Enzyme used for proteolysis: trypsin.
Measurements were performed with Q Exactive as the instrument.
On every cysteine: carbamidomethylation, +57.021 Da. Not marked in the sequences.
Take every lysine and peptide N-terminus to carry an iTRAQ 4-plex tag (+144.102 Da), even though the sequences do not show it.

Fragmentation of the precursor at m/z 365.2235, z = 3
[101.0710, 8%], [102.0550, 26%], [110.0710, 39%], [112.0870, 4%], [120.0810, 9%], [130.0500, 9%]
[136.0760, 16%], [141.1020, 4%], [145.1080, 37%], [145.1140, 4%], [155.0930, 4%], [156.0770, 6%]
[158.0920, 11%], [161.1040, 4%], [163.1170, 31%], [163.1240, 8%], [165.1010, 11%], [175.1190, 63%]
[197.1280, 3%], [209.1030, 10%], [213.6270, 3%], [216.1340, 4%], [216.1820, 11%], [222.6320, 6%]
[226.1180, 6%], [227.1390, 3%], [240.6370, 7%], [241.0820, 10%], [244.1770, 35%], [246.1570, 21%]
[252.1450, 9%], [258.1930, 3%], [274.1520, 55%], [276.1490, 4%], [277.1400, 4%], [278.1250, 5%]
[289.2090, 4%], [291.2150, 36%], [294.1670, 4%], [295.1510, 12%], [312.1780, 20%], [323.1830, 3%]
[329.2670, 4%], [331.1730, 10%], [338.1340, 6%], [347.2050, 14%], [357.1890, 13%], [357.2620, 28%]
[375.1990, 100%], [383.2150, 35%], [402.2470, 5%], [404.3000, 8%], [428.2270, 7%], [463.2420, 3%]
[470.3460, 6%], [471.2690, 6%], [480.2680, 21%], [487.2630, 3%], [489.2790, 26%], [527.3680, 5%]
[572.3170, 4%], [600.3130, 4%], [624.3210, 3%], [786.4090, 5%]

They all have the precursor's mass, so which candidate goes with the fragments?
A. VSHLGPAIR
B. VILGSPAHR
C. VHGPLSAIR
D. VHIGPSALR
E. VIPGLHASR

Candidate B: VILGSPAHR. Matching the b and y ions to the spectrum gives 2 for A, 10 for B, 2 for C, 2 for D and 3 for E.

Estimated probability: 0.99
Annotated peaks: 175.1190 y1, 110.0710 Imm-H, 145.1080 intact tag, 383.2150 y3, 244.1770 b1, 357.2620 b2, 480.2680 y4, 312.1780 y2, 295.1510 y2-NH3, 216.1820 a1, 158.0920 y1-NH3, 240.6370 y4(2+), 470.3460 b3, 527.3680 b4, 329.2670 a2, 112.0870 Imm-R-NH3, 294.1670 y2-H2O, 463.2420 y4-NH3, 624.3210 y6